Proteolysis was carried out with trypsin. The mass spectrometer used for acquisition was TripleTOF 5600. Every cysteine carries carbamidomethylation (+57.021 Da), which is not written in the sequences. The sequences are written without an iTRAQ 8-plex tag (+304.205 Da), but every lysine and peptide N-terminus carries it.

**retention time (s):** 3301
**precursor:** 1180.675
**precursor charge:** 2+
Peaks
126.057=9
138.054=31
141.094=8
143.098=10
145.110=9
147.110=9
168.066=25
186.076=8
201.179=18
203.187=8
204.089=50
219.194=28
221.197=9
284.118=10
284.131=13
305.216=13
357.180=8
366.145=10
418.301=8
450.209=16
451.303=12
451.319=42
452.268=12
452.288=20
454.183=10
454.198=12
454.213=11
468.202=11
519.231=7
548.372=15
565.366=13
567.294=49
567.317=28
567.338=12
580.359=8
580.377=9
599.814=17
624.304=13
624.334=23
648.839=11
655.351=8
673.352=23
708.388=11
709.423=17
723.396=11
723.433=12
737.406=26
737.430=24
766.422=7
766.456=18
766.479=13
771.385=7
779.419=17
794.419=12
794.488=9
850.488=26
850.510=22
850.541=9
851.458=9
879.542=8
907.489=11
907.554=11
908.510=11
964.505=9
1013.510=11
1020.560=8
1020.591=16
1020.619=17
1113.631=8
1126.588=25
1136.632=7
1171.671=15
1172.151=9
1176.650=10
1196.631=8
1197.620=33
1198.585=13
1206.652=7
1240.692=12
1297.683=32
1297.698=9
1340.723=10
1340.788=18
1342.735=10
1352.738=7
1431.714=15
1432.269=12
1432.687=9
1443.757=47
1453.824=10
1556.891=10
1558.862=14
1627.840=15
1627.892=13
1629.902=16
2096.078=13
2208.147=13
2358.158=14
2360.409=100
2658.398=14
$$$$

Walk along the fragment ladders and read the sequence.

The precursor's neutral mass is 2359.335 Da, given m/z 1180.675 and charge 2+.

y series, read from the C-terminus, beginning at water plus a proton (19.018):
y1 451.319: +432.301 = K(+304.21)
y2 580.359: +129.040 = E
y 766.456: +186.097 = perhaps W, or S + V (order unknown)
y 879.542: +113.086 = L/I
y 1136.632: +257.090 = perhaps C(+57.02) + P, or E + Q (order unknown)
y 1340.723: +204.091 = perhaps F + G (order unknown)
y 1453.824: +113.101 = L/I
What is left from the last y ion to MH+: 906.52 = a gap, not read here

b-ion ladder, read starting at the N-terminus, from a single proton (1.007):
b1 452.288: +451.281 = F with the terminal +304.21
b2 567.317: +115.029 = D
b3 624.334: +57.017 = G
b4 737.406: +113.072 = L/I
b5 850.488: +113.082 = L/I
b7 1020.591: +170.103 = perhaps A + V, or G + L/I (order unknown)
b 1352.738: +332.147 = a gap, not read here

From b 850.488, y 1453.824 and the neutral mass: 57.04 = G
From b 1352.738, y 1136.632 and the neutral mass: 128.02 = Q
From b 1352.738, y 879.542 and the neutral mass: 129.07 = E

These steps get as far as FDGLLGL[204.091 Da]QEL[186.097 Da]EK, leaving the gaps open. L stands for leucine or isoleucine, which have the same mass.

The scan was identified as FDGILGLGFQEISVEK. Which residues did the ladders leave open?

204.091 = GF (calculated 204.090)
186.097 = SV (calculated 186.100)
Total: 2359.325 Da calculated, 2359.335 Da from the precursor.

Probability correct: 99%
Annotation: 451.319 -> y1, 580.359 -> y2, 766.456 -> y4, 879.542 -> y5, 1136.632 -> y7, 1340.723 -> y9, 1453.824 -> y10, 452.288 -> b1, 567.317 -> b2, 624.334 -> b3, 737.406 -> b4, 850.488 -> b5, 1020.591 -> b7, 1352.738 -> b10, 1206.652 -> b9-H2O, 1171.671 -> precursor-H2O++, 1172.151 -> precursor-NH3++